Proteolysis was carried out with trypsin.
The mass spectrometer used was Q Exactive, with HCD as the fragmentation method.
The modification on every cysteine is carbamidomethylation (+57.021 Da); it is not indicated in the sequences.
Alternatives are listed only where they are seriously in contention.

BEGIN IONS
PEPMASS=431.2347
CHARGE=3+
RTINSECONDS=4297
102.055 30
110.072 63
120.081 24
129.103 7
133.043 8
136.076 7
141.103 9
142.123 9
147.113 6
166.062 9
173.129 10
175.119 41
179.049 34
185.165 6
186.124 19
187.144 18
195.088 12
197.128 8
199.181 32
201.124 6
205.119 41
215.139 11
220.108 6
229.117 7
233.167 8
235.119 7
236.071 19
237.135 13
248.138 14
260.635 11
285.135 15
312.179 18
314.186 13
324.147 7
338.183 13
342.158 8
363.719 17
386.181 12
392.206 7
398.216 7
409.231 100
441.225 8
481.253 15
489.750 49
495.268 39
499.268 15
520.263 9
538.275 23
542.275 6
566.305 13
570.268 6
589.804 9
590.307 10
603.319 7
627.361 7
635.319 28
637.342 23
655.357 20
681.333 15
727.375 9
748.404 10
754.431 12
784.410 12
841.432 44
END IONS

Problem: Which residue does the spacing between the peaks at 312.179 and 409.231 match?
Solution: Subtraction gives 97.052, which matches the residue mass of proline (P) (97.053).

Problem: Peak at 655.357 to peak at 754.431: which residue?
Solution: gap=99.074; residue=valine (V); residue mass=99.068

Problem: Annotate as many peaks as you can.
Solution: 175.119 y1 +R | 312.179 y2 +H | 409.231 y3 +P | 205.119 y3²⁺ | 538.275 y4 +E | 637.342 y5 +V | 784.410 y6 +F | 841.432 y7 +G | 489.750 y8²⁺ +H | 589.804 y10²⁺ +TV | 215.139 b2 +LT | 655.357 b6 | 754.431 b7 +V | 392.206 y3-NH3 | 520.263 y4-H2O | 260.635 y4-H2O²⁺ | 197.128 b2-H2O | 187.144 a2 | 627.361 a6 | 173.129 TV-CO internal | 195.088 HG internal | 201.124 TV internal | 229.117 VE internal | 235.119 PH internal | 237.135 VH internal | 338.183 TVH internal | 342.158 HGF internal | 441.225 VHGF internal | 102.055 imm. E | 110.072 imm. H | 120.081 imm. F | 590.307 y10²⁺ isotope

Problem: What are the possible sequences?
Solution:
- LTVHGFVEPHR [99%]

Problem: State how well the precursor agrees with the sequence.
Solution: Error -0.8 ppm vs. calculated m/z 431.2350.

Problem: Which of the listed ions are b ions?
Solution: b2, b6 and b7.

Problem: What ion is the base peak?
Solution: It is y3 at m/z 409.231: the last 3 residues (PHR), charge 1+.

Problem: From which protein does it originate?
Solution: Importin-11 (IPO11, A0A8V0YDA3, Gallus gallus), residues 268 to 278.